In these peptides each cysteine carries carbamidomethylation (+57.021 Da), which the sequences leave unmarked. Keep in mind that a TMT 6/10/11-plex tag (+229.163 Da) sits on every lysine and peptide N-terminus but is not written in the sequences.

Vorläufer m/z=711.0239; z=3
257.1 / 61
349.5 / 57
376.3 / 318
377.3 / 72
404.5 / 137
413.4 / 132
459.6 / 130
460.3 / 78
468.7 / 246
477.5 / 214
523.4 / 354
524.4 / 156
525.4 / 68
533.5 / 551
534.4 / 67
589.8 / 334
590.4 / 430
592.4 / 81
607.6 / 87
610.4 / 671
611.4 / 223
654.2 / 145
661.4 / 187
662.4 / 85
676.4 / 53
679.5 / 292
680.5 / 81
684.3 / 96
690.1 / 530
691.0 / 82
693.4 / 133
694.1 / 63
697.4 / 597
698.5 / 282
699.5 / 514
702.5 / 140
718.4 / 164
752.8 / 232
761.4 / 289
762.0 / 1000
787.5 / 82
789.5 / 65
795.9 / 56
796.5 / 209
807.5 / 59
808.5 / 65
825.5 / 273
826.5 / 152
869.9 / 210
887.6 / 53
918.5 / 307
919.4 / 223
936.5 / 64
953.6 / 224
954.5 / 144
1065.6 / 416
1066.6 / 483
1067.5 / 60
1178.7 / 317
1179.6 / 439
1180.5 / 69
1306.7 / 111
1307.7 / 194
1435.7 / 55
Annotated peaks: 376.3 y1 | 523.4 y2 | 610.4 y3 | 697.4 y4 | 349.5 y4++ | 825.5 y5 | 413.4 y5++ | 953.6 y6 | 477.5 y6++ | 1066.6 y7 | 607.6 y8++ | 702.5 b4 | 789.5 b5 | 918.5 b6 | 1065.6 b7 | 533.5 b7++ | 1178.7 b8 | 589.8 b8++ | 1306.7 b9 | 654.2 b9++ | 592.4 y3-H2O | 679.5 y4-H2O | 807.5 y5-H2O | 808.5 y5-NH3 | 936.5 y6-NH3 | 761.4 b11++ or a5 | 377.3 y1 M+1 | 611.4 y3 M+1 | 680.5 y4-H2O M+1 | 698.5 y4 M+1 | 826.5 y5 M+1 | 919.4 b6 M+1 | 954.5 y6 M+1 | 1067.5 y7 M+1
Ranked matches:
1. PSQCSEFIQQSSM(ox)K 0.99
Backbone bonds with an ion: 10 of 13
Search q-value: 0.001
Protein's organism: Homo sapiens
Measured neutral mass: 2130.050 Da

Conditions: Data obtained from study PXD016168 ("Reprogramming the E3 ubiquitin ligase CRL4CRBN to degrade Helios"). The sample was prepared from Homo sapiens. Recorded for this sample: run type: fraction series; strain: Jurkat; material: cells; health: T-cell acute lymphoblastic leukemia cell line; time: 4 hours; tmt channels: vehicle (DMSO) x3, ALV1 1 µM, ALV2 1 µM; fraction: 12. Digestion was done with trypsin. Fragmentation was carried out by CID, with Orbitrap Fusion Lumos as the instrument. Fragment masses are of low resolution, good to about 0.5 m/z.